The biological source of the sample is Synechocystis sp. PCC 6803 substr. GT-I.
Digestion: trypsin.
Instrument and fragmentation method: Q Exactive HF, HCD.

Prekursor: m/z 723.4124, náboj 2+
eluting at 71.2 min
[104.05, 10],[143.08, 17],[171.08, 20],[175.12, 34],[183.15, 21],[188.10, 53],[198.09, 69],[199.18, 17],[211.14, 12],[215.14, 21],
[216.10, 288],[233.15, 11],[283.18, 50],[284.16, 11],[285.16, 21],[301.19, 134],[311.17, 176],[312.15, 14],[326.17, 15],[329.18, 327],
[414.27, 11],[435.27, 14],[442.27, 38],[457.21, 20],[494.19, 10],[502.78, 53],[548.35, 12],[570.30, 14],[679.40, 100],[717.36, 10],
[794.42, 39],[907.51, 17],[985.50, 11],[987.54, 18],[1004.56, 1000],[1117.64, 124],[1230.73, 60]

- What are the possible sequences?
  1) NTLIPLDMIFLR (prob. 0.99)

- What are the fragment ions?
  175.12 (y1); 435.27 (y3); 548.35 (y4); 679.40 (y5); 794.42 (y6); 907.51 (y7); 1004.56 (y8); 502.78 (y8^2+); 1117.64 (y9); 1230.73 (y10); 216.10 (b2); 329.18 (b3); 442.27 (b4); 987.54 (y8-17); 198.09 (b2-18); 311.17 (b3-18); 312.15 (b3-17); 188.10 (a2); 301.19 (a3); 414.27 (a4); 183.15 (int. IP-28); 211.14 (int. IP); 215.14 (int. TL); 326.17 (int. PLD); 457.21 (int. PLDM); 570.30 (int. PLDMI); 717.36 (int. PLDMIF); 104.05 (imm M)

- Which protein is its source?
  Slr1236 protein (slr1236, P73483), residues 106 to 117.

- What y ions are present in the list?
  y1, y3, y4, y5, y6, y7, y8, y9 and y10.

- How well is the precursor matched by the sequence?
  The m/z should be 723.4129 in theory, so the error is -0.7 ppm.

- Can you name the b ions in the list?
  b2, b3 and b4.